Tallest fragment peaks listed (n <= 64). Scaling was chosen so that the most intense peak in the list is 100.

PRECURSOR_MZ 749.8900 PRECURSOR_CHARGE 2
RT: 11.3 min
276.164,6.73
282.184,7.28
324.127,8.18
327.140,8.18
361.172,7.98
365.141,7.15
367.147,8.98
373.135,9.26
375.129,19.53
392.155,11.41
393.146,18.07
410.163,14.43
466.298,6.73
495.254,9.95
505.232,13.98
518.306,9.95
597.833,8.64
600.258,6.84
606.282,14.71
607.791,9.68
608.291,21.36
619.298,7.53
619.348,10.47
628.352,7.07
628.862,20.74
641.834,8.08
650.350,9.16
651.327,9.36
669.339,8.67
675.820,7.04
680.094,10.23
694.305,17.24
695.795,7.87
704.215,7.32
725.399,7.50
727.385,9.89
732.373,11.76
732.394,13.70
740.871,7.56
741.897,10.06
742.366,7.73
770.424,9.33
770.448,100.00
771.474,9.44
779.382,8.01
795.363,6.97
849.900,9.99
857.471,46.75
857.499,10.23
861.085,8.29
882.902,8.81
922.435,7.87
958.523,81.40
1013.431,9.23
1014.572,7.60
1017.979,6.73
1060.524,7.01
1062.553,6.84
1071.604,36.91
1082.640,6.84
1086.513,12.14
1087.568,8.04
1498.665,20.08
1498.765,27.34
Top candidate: [Carbamidomethyl]-EGPSLTSPAQVLSR - very low, 35%
What each peak is: b4-H2O 410.163, y12-H2O++ 619.348, y12++ 628.352, precursor-H2O++ 740.871, y7 770.448, y8 857.471, y9 958.523, y10 1071.604, precursor 1498.765

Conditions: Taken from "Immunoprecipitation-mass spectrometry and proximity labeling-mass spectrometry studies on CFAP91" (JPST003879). Origin (species): Mus musculus. Proteins were digested with trypsin.